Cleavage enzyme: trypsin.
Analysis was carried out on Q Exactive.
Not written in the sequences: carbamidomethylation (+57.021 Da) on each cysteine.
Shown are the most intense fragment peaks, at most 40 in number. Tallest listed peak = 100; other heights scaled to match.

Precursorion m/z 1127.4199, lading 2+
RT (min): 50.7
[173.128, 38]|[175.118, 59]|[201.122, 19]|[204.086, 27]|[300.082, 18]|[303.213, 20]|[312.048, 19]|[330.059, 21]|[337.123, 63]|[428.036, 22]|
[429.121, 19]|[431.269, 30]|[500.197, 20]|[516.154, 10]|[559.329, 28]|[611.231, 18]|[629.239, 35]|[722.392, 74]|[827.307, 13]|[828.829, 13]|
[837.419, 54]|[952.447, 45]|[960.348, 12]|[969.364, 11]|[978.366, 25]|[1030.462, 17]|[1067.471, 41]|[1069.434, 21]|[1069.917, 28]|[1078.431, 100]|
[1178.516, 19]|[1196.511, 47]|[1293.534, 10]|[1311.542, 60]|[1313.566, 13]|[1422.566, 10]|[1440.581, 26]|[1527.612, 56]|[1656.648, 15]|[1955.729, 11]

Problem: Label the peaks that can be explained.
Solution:
y1 175.118
y2 303.213
y3 431.269
y4 559.329
y5 722.392
y6 837.419
y7 952.447
y8 1067.471
y9 1196.511
y10 1311.542
y11 1440.581
y12 1527.612
y13 1656.648
y13²⁺ 828.829
b2 201.122
y10-H2O 1293.534
y11-H2O 1422.566
y16-H3PO4 1955.729
y16-H3PO4²⁺ 978.366
b5-H3PO4 500.197
b6-H3PO4 629.239
b9-H3PO4 960.348
a2 173.128
precursor-H3PO4²⁺ 1078.431

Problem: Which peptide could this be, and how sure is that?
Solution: SLDS[+79.9663]DESEDEDDDYQQKR (prob. 99%)

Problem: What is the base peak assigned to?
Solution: m/z 1078.431 is assigned as precursor-H3PO4²⁺, that is, the whole peptide after loss of phosphoric acid.